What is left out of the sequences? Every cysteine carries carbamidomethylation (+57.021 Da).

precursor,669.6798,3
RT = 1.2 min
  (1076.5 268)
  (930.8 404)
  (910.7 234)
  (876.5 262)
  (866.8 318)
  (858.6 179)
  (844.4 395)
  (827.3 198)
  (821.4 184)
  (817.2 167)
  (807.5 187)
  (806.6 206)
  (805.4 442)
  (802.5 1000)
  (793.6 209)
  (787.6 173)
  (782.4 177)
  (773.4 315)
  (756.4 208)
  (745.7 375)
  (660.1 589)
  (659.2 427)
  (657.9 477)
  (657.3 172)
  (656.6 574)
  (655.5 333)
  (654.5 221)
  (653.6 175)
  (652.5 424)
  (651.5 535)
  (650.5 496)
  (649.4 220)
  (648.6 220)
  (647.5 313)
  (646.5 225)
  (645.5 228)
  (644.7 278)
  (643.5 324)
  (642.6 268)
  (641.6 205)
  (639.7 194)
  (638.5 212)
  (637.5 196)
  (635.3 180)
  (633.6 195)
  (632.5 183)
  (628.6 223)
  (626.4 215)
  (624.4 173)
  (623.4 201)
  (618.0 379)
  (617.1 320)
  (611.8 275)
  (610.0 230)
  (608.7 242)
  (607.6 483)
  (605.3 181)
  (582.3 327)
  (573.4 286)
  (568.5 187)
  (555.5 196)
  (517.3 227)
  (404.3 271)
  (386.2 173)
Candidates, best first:
1. VPQHGDALMTIAQQLEQK | 0.90
Share of listed intensity explained: 24%; Backbone bonds with an ion: 6 of 17; Residues the ladder does not order: V1-I11
Assignments: 386.2 y3-18; 404.3 y3; 517.3 y4; 582.3 b11(2+); 618.0 b12(2+); 745.7 b14(2+); 756.4 y6-17; 773.4 y6; 802.5 b15(2+); 844.4 y7; 866.8 b16(2+); 930.8 b17(2+)

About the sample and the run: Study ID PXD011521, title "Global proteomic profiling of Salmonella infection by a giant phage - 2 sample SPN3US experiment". Proteolytic enzyme: trypsin. Acquired on LTQ Orbitrap Velos. Fragment m/z values are accurate only to about 0.5.